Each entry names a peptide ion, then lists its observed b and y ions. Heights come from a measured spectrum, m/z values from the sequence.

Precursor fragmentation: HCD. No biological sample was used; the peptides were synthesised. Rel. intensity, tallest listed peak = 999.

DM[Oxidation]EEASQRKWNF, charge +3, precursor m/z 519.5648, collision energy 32
<peaks>
166.086 [310] "y1"
263.070 [250] "b2"
280.129 [80] "y2"
392.112 [40] "b3"
439.735 [10] "y6²⁺"
466.208 [40] "y3"
518.770 [380] "y8²⁺"
521.155 [20] "b4"
583.291 [619] "y9²⁺"
594.303 [20] "y4"
647.812 [999] "y10²⁺"
721.330 [30] "y11²⁺"
750.405 [30] "y5"
878.463 [10] "y6"
965.495 [50] "y7"
1036.532 [40] "y8"
</peaks>

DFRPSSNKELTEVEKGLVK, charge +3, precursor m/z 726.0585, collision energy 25
<peaks>
147.113 [999] "y1"
246.181 [161] "y2"
416.287 [258] "y4"
419.204 [354] "b3"
531.254 [741] "b9²⁺"
544.382 [193] "y5"
587.796 [805] "b10²⁺"
622.858 [226] "y11²⁺"
638.320 [161] "b11²⁺"
673.424 [226] "y6"
702.841 [226] "b12²⁺"
772.493 [322] "y7"
816.897 [258] "b14²⁺"
880.944 [226] "b15²⁺"
901.535 [322] "y8"
909.455 [258] "b16²⁺"
965.997 [387] "b17²⁺"
1002.583 [644] "y9"
1015.531 [451] "b18²⁺"
1115.667 [322] "y10"
</peaks>

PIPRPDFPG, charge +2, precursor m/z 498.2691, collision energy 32
<peaks>
173.092 [160] "y2"
211.144 [100] "b2"
320.160 [10] "y3"
532.240 [20] "y5"
676.378 [130] "b6"
785.394 [999] "y7"
823.446 [110] "b7"
898.478 [30] "y8"
</peaks>

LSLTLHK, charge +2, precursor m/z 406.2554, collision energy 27
<peaks>
147.113 [70] "y1"
201.123 [290] "b2"
284.172 [270] "y2"
306.197 [90] "y5²⁺"
349.713 [140] "y6²⁺"
397.256 [190] "y3"
415.255 [20] "b4"
498.303 [330] "y4"
611.388 [589] "y5"
665.398 [10] "b6"
698.420 [999] "y6"
</peaks>

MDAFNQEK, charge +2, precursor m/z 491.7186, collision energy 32
<peaks>
147.113 [150] "y1"
247.075 [749] "b2"
276.155 [120] "y2"
318.112 [230] "b3"
404.214 [110] "y3"
518.257 [420] "y4"
665.325 [410] "y5"
736.362 [779] "y6"
851.389 [999] "y7"
</peaks>

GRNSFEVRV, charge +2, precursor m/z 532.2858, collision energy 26
<peaks>
118.086 [31] "y1"
214.130 [62] "b2"
274.187 [125] "y2"
373.256 [905] "y3"
473.746 [281] "b8²⁺"
502.298 [62] "y4"
562.273 [62] "b5"
649.367 [62] "y5"
691.316 [999] "b6"
736.399 [62] "y6"
790.384 [125] "b7"
850.442 [219] "y7"
</peaks>

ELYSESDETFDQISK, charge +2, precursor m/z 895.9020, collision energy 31
<peaks>
147.113 [130] "y1"
234.145 [589] "y2"
243.134 [949] "b2"
347.229 [260] "y3"
406.197 [110] "b3"
475.287 [400] "y4"
590.314 [400] "y5"
622.272 [30] "b5"
737.383 [400] "y6"
838.430 [490] "y7"
967.473 [340] "y8"
1082.500 [400] "y9"
1169.532 [999] "y10"
1298.575 [370] "y11"
1385.607 [769] "y12"
1548.670 [300] "y13"
</peaks>

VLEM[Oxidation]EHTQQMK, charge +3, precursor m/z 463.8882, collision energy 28
<peaks>
147.113 [100] "y1"
213.160 [160] "b2"
278.153 [60] "y2"
386.692 [30] "y6²⁺"
406.212 [30] "y3"
451.213 [20] "y7²⁺"
492.726 [40] "b8²⁺"
524.731 [190] "y8²⁺"
534.270 [40] "y4"
589.252 [859] "y9²⁺"
635.318 [110] "y5"
645.794 [999] "y10²⁺"
772.377 [60] "y6"
901.420 [50] "y7"
1048.455 [10] "y8"
</peaks>

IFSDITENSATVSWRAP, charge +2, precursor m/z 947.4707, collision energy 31
<peaks>
261.160 [779] "b2"
348.192 [200] "b3"
463.219 [969] "b4"
576.303 [180] "b5"
677.350 [60] "b6"
816.436 [629] "y7"
887.473 [230] "y8"
974.505 [210] "y9"
1088.548 [260] "y10"
1217.591 [180] "y11"
1318.639 [999] "y12"
1431.723 [200] "y13"
1546.750 [90] "y14"
1633.782 [250] "y15"
</peaks>

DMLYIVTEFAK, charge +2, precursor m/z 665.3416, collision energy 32
<peaks>
147.113 [40] "y1"
218.150 [70] "y2"
247.075 [999] "b2"
360.159 [470] "b3"
365.218 [170] "y3"
494.261 [90] "y4"
523.222 [90] "b4"
595.309 [270] "y5"
636.306 [20] "b5"
694.377 [440] "y6"
735.375 [10] "b6"
807.461 [529] "y7"
970.524 [470] "y8"
1083.609 [130] "y9"
</peaks>

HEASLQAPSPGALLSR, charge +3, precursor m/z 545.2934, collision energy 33
<peaks>
175.119 [70] "y1"
262.151 [50] "y2"
267.109 [160] "b2"
269.635 [30] "b5²⁺"
333.664 [170] "b6²⁺"
338.146 [80] "b3"
357.219 [899] "y7²⁺"
369.182 [70] "b7²⁺"
375.235 [80] "y3"
400.735 [70] "y8²⁺"
417.709 [20] "b8²⁺"
425.178 [240] "b4"
449.261 [150] "y9²⁺"
484.780 [20] "y10²⁺"
488.319 [100] "y4"
538.262 [350] "b5"
559.356 [100] "y5"
616.378 [300] "y6"
666.321 [539] "b6"
713.430 [999] "y7"
737.358 [529] "b7"
800.462 [260] "y8"
897.515 [729] "y9"
921.442 [40] "b9"
968.552 [100] "y10"
</peaks>

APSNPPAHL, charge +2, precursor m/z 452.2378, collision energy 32
<peaks>
132.102 [20] "y1"
169.097 [150] "b2"
256.129 [50] "b3"
267.655 [70] "y5²⁺"
269.161 [190] "y2"
340.198 [20] "y3"
370.172 [50] "b4"
386.690 [10] "b8²⁺"
416.719 [160] "y8²⁺"
437.251 [170] "y4"
467.225 [10] "b5"
534.303 [999] "y5"
564.278 [40] "b6"
635.315 [40] "b7"
648.346 [110] "y6"
735.378 [210] "y7"
832.431 [20] "y8"
</peaks>